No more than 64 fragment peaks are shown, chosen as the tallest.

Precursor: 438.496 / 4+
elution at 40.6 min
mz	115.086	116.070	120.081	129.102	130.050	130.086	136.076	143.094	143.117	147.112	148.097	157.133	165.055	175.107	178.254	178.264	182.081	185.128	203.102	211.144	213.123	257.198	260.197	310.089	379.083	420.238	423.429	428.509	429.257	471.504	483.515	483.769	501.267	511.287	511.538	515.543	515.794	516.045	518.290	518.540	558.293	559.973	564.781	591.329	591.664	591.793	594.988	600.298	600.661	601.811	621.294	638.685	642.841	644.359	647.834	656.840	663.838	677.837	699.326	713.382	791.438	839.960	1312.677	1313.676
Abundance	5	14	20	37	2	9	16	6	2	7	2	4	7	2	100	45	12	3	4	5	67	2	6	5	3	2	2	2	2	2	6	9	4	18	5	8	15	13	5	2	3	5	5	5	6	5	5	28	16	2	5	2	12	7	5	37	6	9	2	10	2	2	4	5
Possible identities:
1. KKDEPKSGEEALIIPP (confident)
Modified residues: none; Bond coverage: 8 of 15; Observed mass: 1749.955 Da; Stretches of unproven order: D3-E4, P5-E10
Fragment assignments: 116.070 -> y1, 129.102 -> b2++, 213.123 -> y2, 257.198 -> b2, 501.267 -> b4, 564.781 -> b10++, 600.298 -> b11++, 647.834 -> b12-H2O++, 656.840 -> b12++, 713.382 -> b13++, 1312.677 -> b12, 1313.676 -> b12 M+1

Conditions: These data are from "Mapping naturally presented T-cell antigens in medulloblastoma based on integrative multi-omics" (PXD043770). The origin of the sample is Homo sapiens. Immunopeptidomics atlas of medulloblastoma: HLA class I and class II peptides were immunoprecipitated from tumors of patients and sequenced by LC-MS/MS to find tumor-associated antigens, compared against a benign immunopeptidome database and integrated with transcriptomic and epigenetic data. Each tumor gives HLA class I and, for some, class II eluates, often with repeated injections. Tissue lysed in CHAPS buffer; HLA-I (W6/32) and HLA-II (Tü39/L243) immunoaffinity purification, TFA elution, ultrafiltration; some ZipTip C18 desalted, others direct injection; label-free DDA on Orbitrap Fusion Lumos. Conditions of this sample: material: brain tumor tissue; clinical group: medulloblastoma; extract: HLA class II immunoprecipitation (Tü39 and L243). These peptides were analyzed without prior protease digestion. The peptide ions were fragmented by HCD; the mass spectrometer was Orbitrap Fusion Lumos.